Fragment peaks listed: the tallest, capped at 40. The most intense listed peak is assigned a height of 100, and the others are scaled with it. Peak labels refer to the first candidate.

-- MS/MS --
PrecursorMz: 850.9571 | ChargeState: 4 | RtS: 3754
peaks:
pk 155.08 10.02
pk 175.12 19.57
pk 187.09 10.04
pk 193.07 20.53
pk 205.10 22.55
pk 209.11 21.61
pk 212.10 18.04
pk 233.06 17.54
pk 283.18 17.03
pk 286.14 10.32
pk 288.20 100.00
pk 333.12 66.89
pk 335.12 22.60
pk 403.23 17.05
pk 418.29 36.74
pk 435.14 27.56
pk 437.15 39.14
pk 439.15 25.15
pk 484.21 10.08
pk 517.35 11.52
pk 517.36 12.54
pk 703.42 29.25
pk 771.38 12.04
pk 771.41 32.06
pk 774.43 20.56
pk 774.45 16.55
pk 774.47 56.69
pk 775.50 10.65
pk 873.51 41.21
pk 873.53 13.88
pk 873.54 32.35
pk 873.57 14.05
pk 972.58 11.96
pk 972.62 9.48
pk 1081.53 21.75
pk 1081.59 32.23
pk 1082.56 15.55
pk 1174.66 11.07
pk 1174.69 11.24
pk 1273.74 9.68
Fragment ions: {"175.12": "y1", "212.10": "internal PGG", "286.14": "internal VAD", "288.20": "y2", "403.23": "y3", "418.29": "b1", "517.36": "b2", "703.42": "b4", "771.41": "y7", "774.47": "b5", "873.53": "b6", "972.58": "b7", "1174.66": "b9", "1273.74": "b10"}
Candidate sequences: {"[iTRAQ8plex]-IVADAVVSDVADTTFDLVALPGGVPGVDN[Deamidated]LR": 0.90}
Precursor mass error: -2.6 ppm
Bonds covered: 12 of 30
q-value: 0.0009
Neutral mass: 3399.799 Da
Stretches of unproven order: A3-D4, S8-D9, A11-V24, P25-D28

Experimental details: Species sampled: Arachis hypogaea. Recorded for this sample: run type: fraction series; material: shell; extract: high-pH reversed-phase peptide fraction; itraq channels: mixed treatment conditions. Protein cleavage by trypsin. The instrument in this experiment was TripleTOF 5600.